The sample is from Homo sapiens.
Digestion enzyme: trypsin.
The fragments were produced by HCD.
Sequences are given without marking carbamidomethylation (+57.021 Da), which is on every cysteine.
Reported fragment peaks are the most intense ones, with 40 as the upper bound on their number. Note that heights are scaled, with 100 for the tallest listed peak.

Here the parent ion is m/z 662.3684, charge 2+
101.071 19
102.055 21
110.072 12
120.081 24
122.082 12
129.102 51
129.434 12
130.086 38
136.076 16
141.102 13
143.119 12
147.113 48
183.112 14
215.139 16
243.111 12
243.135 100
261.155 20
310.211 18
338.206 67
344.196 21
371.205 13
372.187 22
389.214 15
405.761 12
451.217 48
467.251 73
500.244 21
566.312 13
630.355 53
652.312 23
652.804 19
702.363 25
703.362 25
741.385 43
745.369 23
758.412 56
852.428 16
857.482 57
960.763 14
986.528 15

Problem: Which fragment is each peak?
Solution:
  147.11 y1
  261.16 y2
  389.21 y3
  630.36 y5
  758.41 y6
  857.48 y7
  986.53 y8
  338.21 b3
  467.25 b4
  566.31 b5
  129.10 y1-H2O
  130.09 y1-NH3
  371.21 y3-H2O
  372.19 y3-NH3
  500.24 y4-NH3
  741.39 y6-NH3
  310.21 a3
  215.14 LE-CO internal
  243.14 LE internal
  101.07 Imm-Q
  102.06 Imm-E

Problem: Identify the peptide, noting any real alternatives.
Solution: [Gln->pyro-Glu]-QLLEVQLQQNK
Confidence: confident, 99%

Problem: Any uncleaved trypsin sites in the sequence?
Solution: The peptide contains none.

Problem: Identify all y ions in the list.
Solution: y1, y2, y3, y5, y6, y7 and y8.